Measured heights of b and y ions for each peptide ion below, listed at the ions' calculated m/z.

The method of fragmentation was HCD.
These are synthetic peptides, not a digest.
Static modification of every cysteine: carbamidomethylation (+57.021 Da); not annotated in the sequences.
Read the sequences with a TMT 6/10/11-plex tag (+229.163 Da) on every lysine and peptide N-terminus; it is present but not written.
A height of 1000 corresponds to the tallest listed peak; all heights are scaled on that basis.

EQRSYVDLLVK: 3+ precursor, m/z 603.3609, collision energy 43
{322.190, 120} b3^2+
{359.213, 120} b1
{365.706, 70} b4^2+
{376.276, 530} y1
{447.238, 80} b5^2+
{475.344, 430} y2
{487.271, 50} b2
{496.772, 60} b6^2+
{554.285, 1000} b7^2+
{588.428, 190} y3
{610.827, 150} b8^2+
{643.372, 20} b3
{667.369, 80} b9^2+
{701.512, 170} y4
{716.904, 20} b10^2+
{725.435, 40} y10^2+
{816.539, 60} y5
{893.468, 10} b5
{915.608, 20} y6
{992.536, 10} b6
{1107.563, 100} b7
{1220.647, 30} b8
{1333.731, 20} b9

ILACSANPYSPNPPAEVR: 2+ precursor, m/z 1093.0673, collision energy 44
{175.119, 430} y1
{274.187, 380} y2
{343.254, 1000} b1
{403.230, 30} y3
{456.338, 650} b2
{474.267, 30} y4
{527.375, 390} b3
{571.320, 60} y5
{668.373, 380} y6
{687.406, 260} b4
{774.438, 220} b5
{782.416, 30} y7
{845.475, 120} b6
{879.468, 210} y8
{959.518, 250} b7
{966.500, 80} y9
{1129.564, 30} y10
{1219.634, 20} b9
{1226.616, 110} y11
{1340.659, 20} y12
{1498.729, 20} y14

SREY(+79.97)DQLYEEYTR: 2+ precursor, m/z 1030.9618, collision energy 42
{175.119, 1000} y1
{276.167, 190} y2
{317.202, 200} b1
{439.230, 600} y3
{473.303, 240} b2
{544.734, 510} b6^2+
{551.264, 90} y8^2+
{568.273, 540} y4
{601.276, 300} b7^2+
{602.346, 90} b3
{682.808, 170} b8^2+
{697.315, 180} y5
{747.329, 150} b9^2+
{845.376, 80} b4
{860.378, 190} y6
{960.403, 430} b5
{973.463, 230} y7
{1088.461, 140} b6
{1101.521, 490} y8
{1201.545, 90} b7
{1216.548, 80} y9

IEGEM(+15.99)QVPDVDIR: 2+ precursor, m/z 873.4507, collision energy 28
{175.119, 80} y1
{288.203, 1000} y2
{343.254, 90} b1
{403.230, 20} y3
{472.297, 100} b2
{502.298, 190} y4
{529.318, 10} b3
{658.361, 60} b4
{714.378, 90} y6
{805.396, 10} b5
{813.446, 30} y7
{933.455, 40} b6
{941.505, 10} y8
{1032.523, 90} b7
{1244.603, 40} b9
{1274.604, 10} y11
{1403.647, 10} y12
{1458.698, 70} b11

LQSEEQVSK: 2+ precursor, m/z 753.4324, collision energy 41
{343.254, 940} b1
{376.276, 550} y1
{463.308, 1000} y2
{471.313, 640} b2
{558.345, 270} b3
{562.376, 400} y3
{687.387, 410} b4
{690.435, 350} y4
{816.430, 630} b5
{819.477, 280} y5
{944.489, 760} b6
{948.520, 90} y6
{1035.552, 290} y7
{1043.557, 360} b7
{1130.589, 160} b8
{1163.611, 230} y8

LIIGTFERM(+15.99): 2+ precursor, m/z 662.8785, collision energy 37
{166.053, 110} y1
{322.154, 80} y2
{343.254, 1000} b1
{456.338, 850} b2
{569.422, 480} b3
{580.355, 310} b8^2+
{598.265, 10} y4
{626.444, 340} b4
{699.313, 10} y5
{727.492, 570} b5
{756.334, 70} y6
{869.419, 80} y7
{874.560, 240} b6
{982.503, 70} y8
{1003.603, 360} b7

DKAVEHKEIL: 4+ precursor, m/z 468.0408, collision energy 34
{132.102, 30} y1
{245.186, 20} y2
{345.197, 20} b1
{351.731, 20} b2^2+
{374.229, 30} y3
{380.226, 520} b6^3+
{387.250, 120} b3^2+
{434.776, 30} y5^2+
{436.784, 210} b4^2+
{499.312, 260} b7^3+
{501.305, 1000} b5^2+
{542.326, 390} b8^3+
{569.835, 40} b6^2+
{580.020, 30} b9^3+
{731.486, 40} y4

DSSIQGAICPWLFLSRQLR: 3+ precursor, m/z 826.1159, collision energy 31
{175.119, 470} y1
{345.197, 210} b1
{416.262, 30} y3
{432.229, 100} b2
{519.261, 140} b3
{632.345, 200} b4
{658.385, 220} y10^2+
{738.401, 170} y11^2+
{760.404, 230} b5
{772.479, 70} y6
{794.943, 60} y12^2+
{817.425, 180} b6
{830.461, 80} y13^2+
{858.972, 260} y14^2+
{888.462, 560} b7
{919.547, 60} y7
{923.001, 240} y15^2+
{979.543, 140} y16^2+
{1001.547, 530} b8
{1023.059, 190} y17^2+
{1031.043, 80} b16^2+
{1066.575, 610} y18^2+
{1095.072, 160} b17^2+
{1151.614, 520} b18^2+
{1161.577, 1000} b9
{1315.763, 100} y10